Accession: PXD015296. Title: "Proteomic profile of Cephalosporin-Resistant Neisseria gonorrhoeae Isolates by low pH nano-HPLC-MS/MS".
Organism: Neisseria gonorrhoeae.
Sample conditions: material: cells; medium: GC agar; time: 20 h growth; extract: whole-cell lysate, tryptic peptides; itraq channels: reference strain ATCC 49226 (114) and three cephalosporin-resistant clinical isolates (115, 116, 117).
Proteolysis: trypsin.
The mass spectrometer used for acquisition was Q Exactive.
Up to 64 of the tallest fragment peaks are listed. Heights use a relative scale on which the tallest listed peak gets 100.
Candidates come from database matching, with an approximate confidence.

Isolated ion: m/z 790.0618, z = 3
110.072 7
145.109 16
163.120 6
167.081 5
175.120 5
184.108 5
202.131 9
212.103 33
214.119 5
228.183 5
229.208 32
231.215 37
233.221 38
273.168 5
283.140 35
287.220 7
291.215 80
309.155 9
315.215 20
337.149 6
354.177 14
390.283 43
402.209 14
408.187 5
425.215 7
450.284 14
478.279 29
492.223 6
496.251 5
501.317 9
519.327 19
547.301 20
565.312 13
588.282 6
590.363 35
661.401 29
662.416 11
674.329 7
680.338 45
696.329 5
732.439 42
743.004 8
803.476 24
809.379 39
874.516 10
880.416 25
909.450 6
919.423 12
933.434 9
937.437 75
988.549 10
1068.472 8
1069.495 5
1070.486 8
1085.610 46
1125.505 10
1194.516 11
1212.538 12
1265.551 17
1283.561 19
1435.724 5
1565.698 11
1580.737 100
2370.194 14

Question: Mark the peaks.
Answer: 145.109 = tag ion | 184.108 = internal-PN-CO | 202.131 = b1 | 212.103 = internal-PN | 214.119 = internal-AAA | 283.140 = internal-APN | 287.220 = a2 | 291.215 = y1 | 315.215 = b2 | 354.177 = internal-APNA | 390.283 = y2 | 425.215 = internal-PNAAA | 450.284 = a3 | 478.279 = b3 | 496.251 = internal-PNAAAA | 501.317 = y3-H2O | 519.327 = y3 | 547.301 = b4-H2O | 565.312 = b4 | 590.363 = y4 | 661.401 = y5 | 680.338 = b5 | 732.439 = y6 | 803.476 = y7 | 809.379 = b6 | 874.516 = y8 | 880.416 = b7 | 909.450 = a8 | 919.423 = b8-H2O | 937.437 = b8 | 988.549 = y9 | 1068.472 = b9 | 1085.610 = y10 | 1125.505 = b10 | 1194.516 = b11-H2O | 1212.538 = b11 | 1265.551 = b12-H2O | 1283.561 = b12 | 1565.698 = b15

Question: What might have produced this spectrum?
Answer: [iTRAQ4plex]-GLYSN[Deamidated]EAGMGSAPNAAAAAEVK[iTRAQ4plex]
Chance of being right: 0.99

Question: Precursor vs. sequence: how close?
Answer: Compared with the calculated m/z (790.0613), the error amounts to +0.7 ppm.

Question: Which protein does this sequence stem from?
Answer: Amino-acid transport protein (E8M63_02985, A0A1D3EW88), residues 277 to 298; the same sequence is also encoded elsewhere (other genes: 1).

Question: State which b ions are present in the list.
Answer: b1, b2, b3, b4, b5, b6, b7, b8, b9, b10, b11, b12 and b15.

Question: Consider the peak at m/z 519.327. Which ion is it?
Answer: m/z: 519.327 | Ion: y3 | Description: the last 3 residues (EVK), charge 1+